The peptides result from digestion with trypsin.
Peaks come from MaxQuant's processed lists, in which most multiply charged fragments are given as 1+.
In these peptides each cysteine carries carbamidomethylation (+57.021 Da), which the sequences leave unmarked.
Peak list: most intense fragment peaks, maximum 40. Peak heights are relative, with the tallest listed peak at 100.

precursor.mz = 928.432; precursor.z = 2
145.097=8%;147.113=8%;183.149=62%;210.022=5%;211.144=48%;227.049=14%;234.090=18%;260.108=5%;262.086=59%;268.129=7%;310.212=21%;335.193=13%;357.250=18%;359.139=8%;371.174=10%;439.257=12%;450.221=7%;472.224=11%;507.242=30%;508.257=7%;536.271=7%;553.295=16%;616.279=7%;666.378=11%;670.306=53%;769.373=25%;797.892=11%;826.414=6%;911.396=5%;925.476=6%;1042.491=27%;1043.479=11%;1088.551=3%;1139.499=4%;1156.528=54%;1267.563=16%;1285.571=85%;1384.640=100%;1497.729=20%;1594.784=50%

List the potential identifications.
#1 TCPIVENICVYGDSTK 99%

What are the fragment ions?
y1: 147.11
y3: 335.19
y4: 450.22
y5: 507.24
y6: 670.31
y7: 769.37
y9: 1042.49
y10: 1156.53
y11: 1285.57
y12: 1384.64
y13: 1497.73
y14: 1594.78
y14²⁺: 797.89
b2: 262.09
b3: 359.14
b4: 472.22
y8-H2O: 911.40
y10-NH3: 1139.50
y11-H2O: 1267.56
a2: 234.09
int PI-CO: 183.15
int PI: 211.14
int CV: 260.11
int PIV: 310.21
int CPI: 371.17
int PIVE: 439.26
int PIVEN: 553.30